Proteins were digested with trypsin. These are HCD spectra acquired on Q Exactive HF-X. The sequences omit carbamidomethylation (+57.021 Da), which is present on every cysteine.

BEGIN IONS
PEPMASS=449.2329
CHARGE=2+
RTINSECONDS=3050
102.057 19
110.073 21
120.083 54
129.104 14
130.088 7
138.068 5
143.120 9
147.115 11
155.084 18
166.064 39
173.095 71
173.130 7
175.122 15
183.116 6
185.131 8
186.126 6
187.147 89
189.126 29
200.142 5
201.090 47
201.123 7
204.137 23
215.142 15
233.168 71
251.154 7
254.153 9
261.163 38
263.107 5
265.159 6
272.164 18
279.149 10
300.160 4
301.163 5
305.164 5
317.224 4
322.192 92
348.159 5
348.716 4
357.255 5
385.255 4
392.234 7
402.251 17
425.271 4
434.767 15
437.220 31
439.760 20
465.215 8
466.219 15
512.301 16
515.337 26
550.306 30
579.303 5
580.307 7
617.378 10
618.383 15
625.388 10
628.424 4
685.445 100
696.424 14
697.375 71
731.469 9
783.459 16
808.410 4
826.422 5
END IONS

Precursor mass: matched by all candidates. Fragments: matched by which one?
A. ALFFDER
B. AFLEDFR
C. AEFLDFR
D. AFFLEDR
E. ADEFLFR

(C)
The b and y ion matches total 3 for A, 4 for B, 8 for C, 2 for D and 3 for E.

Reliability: very high, 99%
Matched peaks:
imm(E) 102.057
imm(F) 120.083
a2 173.095
y1 175.122
b2 201.090
y2-NH3 305.164
y2 322.192
b3 348.159
y3 437.220
y4 550.306
y5 697.375
y6-H2O 808.410
y6 826.422